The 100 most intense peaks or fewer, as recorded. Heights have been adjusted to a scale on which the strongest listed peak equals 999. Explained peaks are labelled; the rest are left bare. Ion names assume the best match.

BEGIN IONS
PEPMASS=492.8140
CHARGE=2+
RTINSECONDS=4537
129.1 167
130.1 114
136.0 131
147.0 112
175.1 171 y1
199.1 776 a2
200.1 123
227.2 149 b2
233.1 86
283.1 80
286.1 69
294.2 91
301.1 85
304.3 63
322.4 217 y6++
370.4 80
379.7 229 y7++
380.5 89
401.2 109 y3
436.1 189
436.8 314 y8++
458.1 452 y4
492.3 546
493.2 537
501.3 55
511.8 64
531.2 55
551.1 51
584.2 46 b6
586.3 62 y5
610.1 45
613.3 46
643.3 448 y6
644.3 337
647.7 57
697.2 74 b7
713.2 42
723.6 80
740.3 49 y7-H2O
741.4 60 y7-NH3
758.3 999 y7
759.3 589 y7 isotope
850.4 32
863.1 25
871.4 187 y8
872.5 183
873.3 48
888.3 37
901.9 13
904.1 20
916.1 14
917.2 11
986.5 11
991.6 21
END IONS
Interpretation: IIDGKGILR
Est. probability: 0.99
Chemical formula: C44H81N13O12
Precursor mass error: +0.7 ppm
Share of listed intensity explained: 56%
Bonds covered: 8 of 8
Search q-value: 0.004
Observed mass: 983.613 Da

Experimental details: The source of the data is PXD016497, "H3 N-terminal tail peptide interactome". Source organism: Xenopus laevis. The sample: material: egg extract; extract: biotinylated H3.3 N-terminal tail peptide pull-down, streptavidin beads. Digestion: trypsin. Data were collected with HCD fragmentation on Orbitrap Fusion. Fragment masses are of low resolution, good to about 0.5 m/z.